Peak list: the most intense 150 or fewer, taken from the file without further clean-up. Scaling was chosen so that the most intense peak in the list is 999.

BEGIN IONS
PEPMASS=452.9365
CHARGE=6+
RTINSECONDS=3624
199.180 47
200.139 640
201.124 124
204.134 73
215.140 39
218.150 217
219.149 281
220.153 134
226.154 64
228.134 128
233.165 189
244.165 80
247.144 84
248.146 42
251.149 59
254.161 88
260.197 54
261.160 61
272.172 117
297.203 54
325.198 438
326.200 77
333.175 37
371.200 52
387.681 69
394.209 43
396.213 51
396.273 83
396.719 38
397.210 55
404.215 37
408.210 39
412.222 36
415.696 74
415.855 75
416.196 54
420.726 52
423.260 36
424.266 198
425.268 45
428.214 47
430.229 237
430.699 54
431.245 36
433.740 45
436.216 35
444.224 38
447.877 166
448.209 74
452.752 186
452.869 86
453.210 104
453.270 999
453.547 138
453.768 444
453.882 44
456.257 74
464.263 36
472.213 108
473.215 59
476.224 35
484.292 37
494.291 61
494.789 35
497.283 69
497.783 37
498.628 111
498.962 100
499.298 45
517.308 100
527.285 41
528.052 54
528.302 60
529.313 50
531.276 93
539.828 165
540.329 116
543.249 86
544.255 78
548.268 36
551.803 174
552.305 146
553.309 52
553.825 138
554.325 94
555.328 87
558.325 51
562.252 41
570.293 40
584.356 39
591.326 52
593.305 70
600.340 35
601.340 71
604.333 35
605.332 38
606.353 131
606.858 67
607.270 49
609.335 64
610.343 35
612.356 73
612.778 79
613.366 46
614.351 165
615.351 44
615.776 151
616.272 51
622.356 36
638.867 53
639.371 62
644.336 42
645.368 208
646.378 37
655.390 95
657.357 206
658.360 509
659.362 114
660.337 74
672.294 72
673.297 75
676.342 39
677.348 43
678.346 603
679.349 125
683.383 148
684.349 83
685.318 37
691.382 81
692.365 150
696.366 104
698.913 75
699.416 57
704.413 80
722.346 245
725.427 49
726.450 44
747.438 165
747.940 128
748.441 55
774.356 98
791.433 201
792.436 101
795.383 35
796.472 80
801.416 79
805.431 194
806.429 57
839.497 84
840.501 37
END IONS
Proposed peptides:
  RPAVASARPSILPSKDVKPKPIADAK - confident
PTMs: none; Molecular formula: C121H210N36O34; Theoretical neutral mass: 2711.5810 Da; Precursor mass error: -2.1 ppm; Matched intensity: 25%; Bond coverage: 13 of 25; Protein: Microtubule-associated protein 4 (MAP4, P27816); Residues: 755-780
Labelled peaks: y2 (218.15); y3 (333.18); y4 (404.22); y6 (614.35); y8 (839.50); y12²⁺ (655.39); y13²⁺ (698.91); y14²⁺ (747.44); y14³⁺ (498.63); b2 (254.16); b3 (325.20); b4 (424.27); b10²⁺ (497.28); b11²⁺ (553.83); y2-H2O (200.14); y2-NH3 (201.12); a3 (297.20); a4 (396.27); internal PIAD (397.21); internal PSKD (428.21); internal SKDV (430.23); internal PSKDV (527.29); internal PKPIAD (622.36); b3 isotope (326.20); b4 isotope (425.27); b10²⁺ isotope (497.78); y14³⁺ isotope (498.96); y14³⁺ 2nd isotope (499.30); b11²⁺ isotope (554.33); y6 isotope (615.35); y13²⁺ isotope (699.42); y14²⁺ isotope (747.94); y14²⁺ 2nd isotope (748.44); y8 isotope (840.50)

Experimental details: The study's record names Homo sapiens and Mus musculus. The digesting enzyme was trypsin. Recorded on Q Exactive.